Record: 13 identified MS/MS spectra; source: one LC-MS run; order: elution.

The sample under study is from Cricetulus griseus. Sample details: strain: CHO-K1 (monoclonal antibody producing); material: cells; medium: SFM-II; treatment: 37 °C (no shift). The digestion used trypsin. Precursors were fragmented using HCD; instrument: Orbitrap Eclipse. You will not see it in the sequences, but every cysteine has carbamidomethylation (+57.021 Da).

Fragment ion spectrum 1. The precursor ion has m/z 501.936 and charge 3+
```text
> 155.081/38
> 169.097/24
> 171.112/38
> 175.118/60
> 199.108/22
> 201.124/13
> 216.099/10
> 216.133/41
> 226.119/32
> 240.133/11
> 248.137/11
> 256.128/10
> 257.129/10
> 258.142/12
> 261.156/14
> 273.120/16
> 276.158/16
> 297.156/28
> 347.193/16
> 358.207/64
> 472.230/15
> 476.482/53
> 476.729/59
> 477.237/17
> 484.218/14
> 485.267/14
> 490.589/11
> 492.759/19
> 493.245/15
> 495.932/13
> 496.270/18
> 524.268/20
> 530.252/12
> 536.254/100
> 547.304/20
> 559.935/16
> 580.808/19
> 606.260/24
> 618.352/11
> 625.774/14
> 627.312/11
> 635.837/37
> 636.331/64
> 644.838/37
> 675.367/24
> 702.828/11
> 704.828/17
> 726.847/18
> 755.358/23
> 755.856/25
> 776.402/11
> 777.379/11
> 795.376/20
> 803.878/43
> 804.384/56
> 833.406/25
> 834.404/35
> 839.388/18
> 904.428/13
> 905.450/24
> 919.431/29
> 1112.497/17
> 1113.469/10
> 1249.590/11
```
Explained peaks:
y2 +EK 276.158
y3 +A 347.193
y5 +SL 547.304
y6 +A 618.352
y7 +G 675.367
y9 +DE 919.431
y10++ +K 524.268
y11++ +L 580.808
y12++ +Q 644.838
b2 +SK 216.133
y2-H2O 258.142
y12-H2O++ 635.837
y12-NH3++ 636.331
b2-NH3 199.108
precursor-H2O+++ 495.932
precursor-NH3+++ 496.270
GAS internal 216.099
QLKD internal 485.267
Suggested sequence: SKQLKDEGASLAEK
Confidence in the match: 0.99
Could also be: none in contention
PTMs: none
Cleavages seen: 9 of 13

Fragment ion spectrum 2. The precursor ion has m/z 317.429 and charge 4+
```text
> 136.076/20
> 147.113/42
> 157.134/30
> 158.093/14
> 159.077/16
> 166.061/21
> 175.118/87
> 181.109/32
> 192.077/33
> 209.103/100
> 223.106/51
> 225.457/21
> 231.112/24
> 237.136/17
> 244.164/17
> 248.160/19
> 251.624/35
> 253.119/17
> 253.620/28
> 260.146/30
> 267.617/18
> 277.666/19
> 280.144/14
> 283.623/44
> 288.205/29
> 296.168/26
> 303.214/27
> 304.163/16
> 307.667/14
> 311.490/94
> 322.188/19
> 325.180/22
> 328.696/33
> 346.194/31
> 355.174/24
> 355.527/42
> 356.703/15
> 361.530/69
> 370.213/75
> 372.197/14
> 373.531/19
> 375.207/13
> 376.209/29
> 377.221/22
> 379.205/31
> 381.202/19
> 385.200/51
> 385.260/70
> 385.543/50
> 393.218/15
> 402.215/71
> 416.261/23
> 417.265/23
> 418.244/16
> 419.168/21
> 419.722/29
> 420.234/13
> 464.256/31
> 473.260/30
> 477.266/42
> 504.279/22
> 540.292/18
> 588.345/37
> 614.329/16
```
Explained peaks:
y1 +K 147.113
y2 +T 248.160
y4 +TQ 477.266
y5 +H 614.329
y5++ 307.667
y6++ +F 381.202
y8++ +AL 473.260
y8++++ 237.136
y9+++ +H 361.530
b3 +LAH 322.188
b4 +A 393.218
y6-H2O++ 372.197
y8-H2O++ 464.256
b4-H2O 375.207
a2 157.134
Suggested sequence: LAHALFHTQTK
Confidence in the match: 0.99
Could also be: none in contention
PTMs: none
Cleavages seen: 8 of 10

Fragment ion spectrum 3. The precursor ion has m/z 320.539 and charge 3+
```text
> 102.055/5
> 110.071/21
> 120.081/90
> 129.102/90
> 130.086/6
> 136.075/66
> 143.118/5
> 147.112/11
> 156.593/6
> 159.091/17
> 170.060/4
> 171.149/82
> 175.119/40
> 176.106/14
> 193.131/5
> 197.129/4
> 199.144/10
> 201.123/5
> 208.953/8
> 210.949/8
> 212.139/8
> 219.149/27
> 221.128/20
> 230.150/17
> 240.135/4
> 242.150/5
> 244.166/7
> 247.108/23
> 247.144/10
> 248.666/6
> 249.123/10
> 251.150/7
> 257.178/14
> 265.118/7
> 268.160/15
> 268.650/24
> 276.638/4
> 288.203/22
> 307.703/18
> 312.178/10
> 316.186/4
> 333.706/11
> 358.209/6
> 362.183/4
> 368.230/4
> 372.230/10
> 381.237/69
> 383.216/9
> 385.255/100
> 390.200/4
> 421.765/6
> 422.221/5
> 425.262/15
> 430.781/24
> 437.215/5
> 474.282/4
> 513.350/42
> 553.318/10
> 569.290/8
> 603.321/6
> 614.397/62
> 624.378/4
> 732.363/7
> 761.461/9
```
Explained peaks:
y1 +R 175.119
y2 +I 288.203
y3 +P 385.255
y3++ 193.131
y4 +K 513.350
y4++ 257.178
y5 +T 614.397
y5++ 307.703
y6 +F 761.461
y6++ 381.237
b2 +VV 199.144
y3-NH3 368.230
y4-NH3++ 248.666
y6-H2O++ 372.230
y7-H2O++ 421.765
a2 171.149
TK-H2O internal 212.139
VF-CO internal 219.149
FT-CO internal 221.128
TK internal 230.150
VF internal 247.144
FT internal 249.123
imm. F 120.081
Suggested sequence: VVFTKPIR
Confidence in the match: 0.99
Could also be: none in contention
PTMs: none
Cleavages seen: 6 of 7

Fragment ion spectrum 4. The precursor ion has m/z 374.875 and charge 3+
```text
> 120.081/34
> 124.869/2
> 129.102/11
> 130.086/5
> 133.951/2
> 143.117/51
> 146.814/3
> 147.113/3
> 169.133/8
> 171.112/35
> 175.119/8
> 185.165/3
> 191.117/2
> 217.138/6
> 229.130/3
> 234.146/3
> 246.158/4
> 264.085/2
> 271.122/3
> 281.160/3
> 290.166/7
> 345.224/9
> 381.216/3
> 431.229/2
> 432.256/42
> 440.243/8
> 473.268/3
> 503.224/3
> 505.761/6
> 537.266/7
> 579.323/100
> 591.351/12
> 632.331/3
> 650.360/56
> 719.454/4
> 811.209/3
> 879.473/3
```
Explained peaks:
y1 +K 147.113
y4 +NEF 537.266
y5 +I 650.360
b5 473.268
y1-H2O 129.102
y1-NH3 130.086
y5-H2O 632.331
imm. F 120.081
Suggested sequence: KGSLSINEFK
Confidence in the match: 0.85
Could also be: none in contention
PTMs: none
Cleavages seen: 3 of 9

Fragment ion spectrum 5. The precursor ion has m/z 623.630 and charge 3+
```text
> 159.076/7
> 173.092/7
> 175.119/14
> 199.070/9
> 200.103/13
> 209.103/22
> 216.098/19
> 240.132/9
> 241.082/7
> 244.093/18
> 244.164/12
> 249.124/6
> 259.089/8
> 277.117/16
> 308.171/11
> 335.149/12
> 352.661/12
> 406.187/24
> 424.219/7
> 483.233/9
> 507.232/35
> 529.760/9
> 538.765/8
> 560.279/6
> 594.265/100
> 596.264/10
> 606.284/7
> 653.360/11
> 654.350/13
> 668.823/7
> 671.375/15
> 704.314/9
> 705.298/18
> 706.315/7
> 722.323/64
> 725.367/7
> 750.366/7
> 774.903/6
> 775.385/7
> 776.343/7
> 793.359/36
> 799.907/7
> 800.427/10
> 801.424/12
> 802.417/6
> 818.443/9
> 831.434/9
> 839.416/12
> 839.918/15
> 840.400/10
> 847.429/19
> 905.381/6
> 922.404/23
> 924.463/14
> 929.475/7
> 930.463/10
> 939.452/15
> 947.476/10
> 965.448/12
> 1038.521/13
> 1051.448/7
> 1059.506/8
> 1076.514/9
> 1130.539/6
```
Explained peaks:
y1 +R 175.119
y2 +C 335.149
y3 +A 406.187
y4 +T 507.232
y5 +S 594.265
y6 +Q 722.323
y7 +A 793.359
y8 +E 922.404
y9 +E 1051.448
b6 671.375
b7 +F 818.443
b8 +E 947.476
b9 +E 1076.514
b9++ 538.765
y6-H2O 704.314
y6-NH3 705.298
y6-H2O++ 352.661
y7-NH3 776.343
y8-NH3 905.381
b2-NH3 240.132
b6-H2O 653.360
b6-NH3 654.350
b7-H2O 800.427
b7-NH3 801.424
b8-H2O 929.475
b8-NH3 930.463
b9-NH3 1059.506
b9-H2O++ 529.760
b10-NH3 1130.539
TA internal 173.092
AQ internal 200.103
QS internal 216.098
EE-H2O internal 241.082
EF-CO internal 249.124
EE internal 259.089
EF internal 277.117
Suggested sequence: QKLTAEFEEAQSTACR
Confidence in the match: 0.99
Could also be: none in contention
PTMs: only the fixed ones
Cleavages seen: 10 of 15

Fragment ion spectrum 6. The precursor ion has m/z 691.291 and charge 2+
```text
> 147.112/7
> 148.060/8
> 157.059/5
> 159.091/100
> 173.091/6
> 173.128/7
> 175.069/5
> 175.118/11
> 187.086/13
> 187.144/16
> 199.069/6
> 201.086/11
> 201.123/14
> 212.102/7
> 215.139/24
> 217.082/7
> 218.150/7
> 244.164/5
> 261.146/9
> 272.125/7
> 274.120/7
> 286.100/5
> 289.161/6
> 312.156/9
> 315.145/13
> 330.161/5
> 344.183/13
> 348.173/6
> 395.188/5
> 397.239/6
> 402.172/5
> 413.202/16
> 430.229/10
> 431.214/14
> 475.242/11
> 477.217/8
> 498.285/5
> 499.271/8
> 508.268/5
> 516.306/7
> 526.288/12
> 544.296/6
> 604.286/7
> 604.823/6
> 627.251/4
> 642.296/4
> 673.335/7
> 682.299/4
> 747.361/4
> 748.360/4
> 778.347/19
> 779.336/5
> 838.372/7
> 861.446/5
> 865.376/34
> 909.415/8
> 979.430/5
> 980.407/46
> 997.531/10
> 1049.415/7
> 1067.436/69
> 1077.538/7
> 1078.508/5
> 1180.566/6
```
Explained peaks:
y1 +R 175.118
y2 +N 289.161
y3 +W 475.242
y4 +E 604.286
y6 +SS 778.347
y7 +S 865.376
y8 +D 980.407
y9 +S 1067.436
b3 +GAW 315.145
b4 +S 402.172
y9-H2O 1049.415
SS-H2O internal 157.059
SS internal 175.069
SE-H2O internal 199.069
SE internal 217.082
WS internal 274.120
imm. W 159.091
Suggested sequence: GAWSDSSSEWNR
Confidence in the match: 0.99
Could also be: none in contention
PTMs: none
Cleavages seen: 8 of 11

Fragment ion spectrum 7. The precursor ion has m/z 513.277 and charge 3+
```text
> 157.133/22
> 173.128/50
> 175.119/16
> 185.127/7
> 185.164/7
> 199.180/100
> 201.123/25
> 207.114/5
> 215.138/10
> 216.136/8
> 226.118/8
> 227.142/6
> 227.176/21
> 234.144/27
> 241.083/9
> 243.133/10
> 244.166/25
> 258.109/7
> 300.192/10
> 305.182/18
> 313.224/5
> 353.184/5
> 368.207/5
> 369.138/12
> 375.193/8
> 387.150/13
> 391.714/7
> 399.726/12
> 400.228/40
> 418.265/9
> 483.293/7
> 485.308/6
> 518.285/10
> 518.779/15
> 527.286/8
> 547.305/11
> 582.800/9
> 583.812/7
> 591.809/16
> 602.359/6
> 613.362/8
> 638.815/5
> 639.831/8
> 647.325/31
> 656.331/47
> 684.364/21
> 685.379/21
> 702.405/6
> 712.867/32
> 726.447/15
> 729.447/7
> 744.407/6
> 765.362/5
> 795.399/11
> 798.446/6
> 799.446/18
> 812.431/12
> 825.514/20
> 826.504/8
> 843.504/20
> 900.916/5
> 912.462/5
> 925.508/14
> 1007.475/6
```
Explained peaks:
y2 +SK 234.144
y3 +A 305.182
y4 +I 418.265
y5 +E 547.305
y6 +H 684.364
y7 +Q 812.431
y8 +L 925.508
y9++ +Q 527.286
y10++ +E 591.809
y11++ +E 656.331
y12++ +L 712.867
b2 +LL 227.176
y2-H2O 216.136
y4-NH3++ 201.123
y7-NH3 795.399
y9-H2O++ 518.285
y9-NH3++ 518.779
y10-H2O++ 582.800
y11-H2O++ 647.325
a2 199.180
IA-CO internal 157.133
IA internal 185.127
LE-CO internal 215.138
LE internal 243.133
EQ internal 258.109
EEQ-H2O internal 369.138
EEQ internal 387.150
Suggested sequence: LLEEQLQHEIASK
Confidence in the match: 0.99
Could also be: none in contention
PTMs: none
Cleavages seen: 11 of 12

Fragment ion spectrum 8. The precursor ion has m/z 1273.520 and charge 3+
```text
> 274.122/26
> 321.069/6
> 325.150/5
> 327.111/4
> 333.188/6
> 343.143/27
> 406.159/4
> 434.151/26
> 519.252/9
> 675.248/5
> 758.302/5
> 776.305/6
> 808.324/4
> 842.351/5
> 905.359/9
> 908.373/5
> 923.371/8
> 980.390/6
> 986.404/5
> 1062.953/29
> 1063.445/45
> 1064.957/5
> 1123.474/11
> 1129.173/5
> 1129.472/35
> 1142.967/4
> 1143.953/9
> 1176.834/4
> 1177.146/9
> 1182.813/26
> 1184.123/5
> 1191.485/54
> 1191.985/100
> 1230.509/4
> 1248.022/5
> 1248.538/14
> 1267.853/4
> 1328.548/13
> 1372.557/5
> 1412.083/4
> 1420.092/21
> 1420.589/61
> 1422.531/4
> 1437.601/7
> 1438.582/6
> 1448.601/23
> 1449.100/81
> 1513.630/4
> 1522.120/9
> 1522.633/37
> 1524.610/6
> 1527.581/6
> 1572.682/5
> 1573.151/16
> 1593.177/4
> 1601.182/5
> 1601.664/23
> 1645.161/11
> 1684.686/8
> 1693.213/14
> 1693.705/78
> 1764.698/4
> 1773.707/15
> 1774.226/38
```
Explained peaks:
y3 +GTR 333.188
y5 +GE 519.252
y7 +CE 808.324
y14 1527.581
y15++ +R 842.351
y20++ 1062.953
y21++ +C 1142.967
y22++ +P 1191.485
y23++ +L 1248.022
y26++ +PSC 1420.092
y27++ +G 1448.601
y28++ +F 1522.120
y29++ +T 1572.682
y30++ +G 1601.182
y32++ +PS 1693.213
b2 +LC 274.122
b3 +C 434.151
b6 +PSG 675.248
b7 +T 776.305
b8 +F 923.371
b9 +G 980.390
b13 1437.601
y28-NH3++ 1513.630
y32-NH3++ 1684.686
y33-NH3++ 1764.698
b7-H2O 758.302
b8-H2O 905.359
b16-H2O 1773.707
a3 406.159
precursor-NH3+++ 1267.853
y22++ 13C 1191.985
y26++ 13C 1420.589
Suggested sequence: LCCPSGTFGPSCLPCPGGTERPCGGYGQCEGEGTR
Confidence in the match: 0.90
Could also be: none in contention
PTMs: only the fixed ones
Cleavages seen: 16 of 34

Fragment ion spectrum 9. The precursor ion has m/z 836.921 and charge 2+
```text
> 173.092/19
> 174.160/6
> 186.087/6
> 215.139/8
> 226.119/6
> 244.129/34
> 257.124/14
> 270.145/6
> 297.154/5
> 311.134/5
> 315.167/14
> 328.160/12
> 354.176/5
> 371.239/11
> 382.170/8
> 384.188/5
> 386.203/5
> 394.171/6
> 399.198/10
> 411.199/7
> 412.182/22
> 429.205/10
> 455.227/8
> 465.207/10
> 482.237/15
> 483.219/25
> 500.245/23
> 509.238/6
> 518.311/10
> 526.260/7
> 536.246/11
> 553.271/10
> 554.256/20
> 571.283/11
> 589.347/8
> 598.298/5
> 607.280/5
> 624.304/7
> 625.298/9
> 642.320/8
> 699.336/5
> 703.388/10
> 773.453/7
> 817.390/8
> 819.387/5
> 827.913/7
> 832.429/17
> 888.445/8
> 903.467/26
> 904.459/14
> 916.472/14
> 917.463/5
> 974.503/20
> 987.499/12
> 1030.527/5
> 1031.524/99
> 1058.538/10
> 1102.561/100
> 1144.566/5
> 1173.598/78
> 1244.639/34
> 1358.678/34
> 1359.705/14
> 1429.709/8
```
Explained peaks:
y2 +VP 215.139
y3 +R 371.239
y4 +F 518.311
y5 +A 589.347
y6 +N 703.388
y7 +E 832.429
y8 +A 903.467
y9 +A 974.503
y10 +G 1031.524
y11 +A 1102.561
y12 +A 1173.598
y13 +A 1244.639
y14 +N 1358.678
y15 +A 1429.709
b2 +TA 173.092
b3 +A 244.129
b4 +A 315.167
b5 +N 429.205
b6 +A 500.245
b7 +A 571.283
b8 +A 642.320
b9 +G 699.336
b3-H2O 226.119
b4-H2O 297.154
b5-H2O 411.199
b5-NH3 412.182
b6-H2O 482.237
b6-NH3 483.219
b7-H2O 553.271
b7-NH3 554.256
b8-H2O 624.304
b8-NH3 625.298
precursor-H2O++ 827.913
AN internal 186.087
AAN internal 257.124
AAAN internal 328.160
Suggested sequence: TAAANAAAGAAENAFRVP
Confidence in the match: 0.99
Could also be: none in contention
PTMs: none
Cleavages seen: 15 of 17

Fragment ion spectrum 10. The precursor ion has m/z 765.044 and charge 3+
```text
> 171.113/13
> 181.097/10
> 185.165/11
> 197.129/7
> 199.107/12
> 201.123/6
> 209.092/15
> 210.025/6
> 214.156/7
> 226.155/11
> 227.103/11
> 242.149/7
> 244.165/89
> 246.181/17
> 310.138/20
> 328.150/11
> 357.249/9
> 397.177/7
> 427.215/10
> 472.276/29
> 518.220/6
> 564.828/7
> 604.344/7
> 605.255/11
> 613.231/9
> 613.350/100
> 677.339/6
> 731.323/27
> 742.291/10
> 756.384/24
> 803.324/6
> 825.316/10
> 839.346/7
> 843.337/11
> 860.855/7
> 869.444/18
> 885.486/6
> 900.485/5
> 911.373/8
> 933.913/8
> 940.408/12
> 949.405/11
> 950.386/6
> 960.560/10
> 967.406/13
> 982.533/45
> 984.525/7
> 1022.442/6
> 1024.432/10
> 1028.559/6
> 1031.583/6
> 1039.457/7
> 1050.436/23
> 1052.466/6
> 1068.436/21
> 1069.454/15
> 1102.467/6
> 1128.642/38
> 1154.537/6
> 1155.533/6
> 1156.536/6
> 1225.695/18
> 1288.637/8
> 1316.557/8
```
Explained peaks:
y2 +PK 244.165
y3 +I 357.249
y8 960.560
y9 +A 1031.583
y10 +P 1128.642
y10++ 564.828
y11 +P 1225.695
y11++ 613.350
b9 967.406
b10 +T 1068.436
y2-H2O 226.155
y11-H2O++ 604.344
b2-NH3 209.092
b5-NH3 518.220
b6-NH3 605.255
b9-H2O 949.405
b9-NH3 950.386
b10-H2O 1050.436
b13-NH3 1316.557
TP-CO internal 171.113
TP-H2O internal 181.097
TP internal 199.107
PPD internal 310.138
ETP internal 328.150
Suggested sequence: QPPPDSSEETPPATQNFIIPK
Confidence in the match: 0.90
Could also be: none in contention
PTMs: none
Cleavages seen: 7 of 20

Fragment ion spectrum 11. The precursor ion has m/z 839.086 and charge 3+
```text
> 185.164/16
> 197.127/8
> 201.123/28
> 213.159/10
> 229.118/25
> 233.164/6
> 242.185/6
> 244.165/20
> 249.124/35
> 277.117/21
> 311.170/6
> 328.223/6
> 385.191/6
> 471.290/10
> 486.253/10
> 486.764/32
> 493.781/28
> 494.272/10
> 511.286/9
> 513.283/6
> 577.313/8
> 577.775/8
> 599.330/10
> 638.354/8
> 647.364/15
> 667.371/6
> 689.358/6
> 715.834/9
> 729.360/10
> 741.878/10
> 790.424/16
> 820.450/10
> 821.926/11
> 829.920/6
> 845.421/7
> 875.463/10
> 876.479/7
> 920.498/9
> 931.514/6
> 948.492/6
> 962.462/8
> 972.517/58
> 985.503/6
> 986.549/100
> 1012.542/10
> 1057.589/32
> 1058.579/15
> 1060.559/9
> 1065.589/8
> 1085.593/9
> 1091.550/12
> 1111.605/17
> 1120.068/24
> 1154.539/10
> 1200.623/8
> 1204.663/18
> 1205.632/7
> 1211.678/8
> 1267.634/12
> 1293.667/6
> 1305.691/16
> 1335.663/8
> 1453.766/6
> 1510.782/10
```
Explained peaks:
y2 +PK 244.165
y6 689.358
y8 +SV 875.463
y9 +P 972.517
y9++ 486.764
y10 +L 1085.593
y11 +D 1200.623
y14 +PGV 1453.766
y15 +G 1510.782
y17++ +LK 876.479
y21++ 1091.550
y22++ +G 1120.068
b2 +FE 277.117
b14++ 715.834
b19-NH3++ 962.462
a2 249.124
GPGV internal 311.170
PSVNL internal 511.286
Suggested sequence: FEGPDMSLKGPGVDLPSVNLSMPK
Confidence in the match: 0.90
Could also be: none in contention
PTMs: none
Cleavages seen: 11 of 23

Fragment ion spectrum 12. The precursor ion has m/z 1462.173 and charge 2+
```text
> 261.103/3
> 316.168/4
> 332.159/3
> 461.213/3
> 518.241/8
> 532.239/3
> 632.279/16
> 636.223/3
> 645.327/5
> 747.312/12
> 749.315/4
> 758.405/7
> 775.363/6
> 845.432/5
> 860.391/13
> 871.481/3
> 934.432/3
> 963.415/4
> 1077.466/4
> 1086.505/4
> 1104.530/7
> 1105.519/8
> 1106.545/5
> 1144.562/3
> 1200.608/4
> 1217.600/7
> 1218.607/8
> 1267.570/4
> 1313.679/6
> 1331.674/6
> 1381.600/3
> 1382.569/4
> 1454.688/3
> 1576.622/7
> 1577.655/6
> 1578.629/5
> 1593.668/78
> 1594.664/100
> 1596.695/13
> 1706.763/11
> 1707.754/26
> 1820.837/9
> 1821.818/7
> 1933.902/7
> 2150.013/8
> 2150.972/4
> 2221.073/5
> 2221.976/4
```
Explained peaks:
y4 461.213
y5 +G 518.241
y6 +N 632.279
y7 +D 747.312
y8 +L 860.391
y10 +FV 1106.545
y12 +DC 1381.600
y14 +PD 1593.668
y15 +I 1706.763
b8 775.363
b11 +SEL 1104.530
b12 +L 1217.600
y14-NH3 1576.622
y23-NH3++ 1267.570
b11-H2O 1086.505
PFA internal 316.168
SPF internal 332.159
PFASE internal 532.239
PFASEL internal 645.327
b12 13C 1218.607
y14 13C 1594.664
Suggested sequence: VADSSPFASELLIPDDCFVLDNGPCGK
Confidence in the match: 0.90
Could also be: none in contention
PTMs: only the fixed ones
Cleavages seen: 11 of 26

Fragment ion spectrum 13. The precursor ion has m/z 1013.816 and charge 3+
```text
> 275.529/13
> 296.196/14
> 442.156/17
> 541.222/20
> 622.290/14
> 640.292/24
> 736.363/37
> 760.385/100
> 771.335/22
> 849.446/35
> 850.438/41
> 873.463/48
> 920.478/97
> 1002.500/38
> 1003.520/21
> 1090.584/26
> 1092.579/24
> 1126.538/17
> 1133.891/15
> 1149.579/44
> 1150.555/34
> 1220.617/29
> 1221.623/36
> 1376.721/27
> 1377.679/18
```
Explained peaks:
y7 760.385
y8 +L 873.463
y9 +E 1002.500
y10 +F 1149.579
y11 +A 1220.617
y13 +GV 1376.721
b4 442.156
b5 +V 541.222
b6 +V 640.292
b7 +M 771.335
y20-NH3++ 1126.538
b6-H2O 622.290
PVV internal 296.196
y11 13C 1221.623
Suggested sequence: DDNPVVMLENELMYGVAFELPTEAQSK
Confidence in the match: 0.90
Could also be: none in contention
PTMs: none
Cleavages seen: 10 of 26
Further peaks fit a co-eluting peptide: GILGYTEDQVVSCDFNSDSHSSTFDAGAGIALNDNFVK, 4+, precursor 1013.46. Ions: y6 736.363, y7 849.446, y8 920.478, y10 1090.584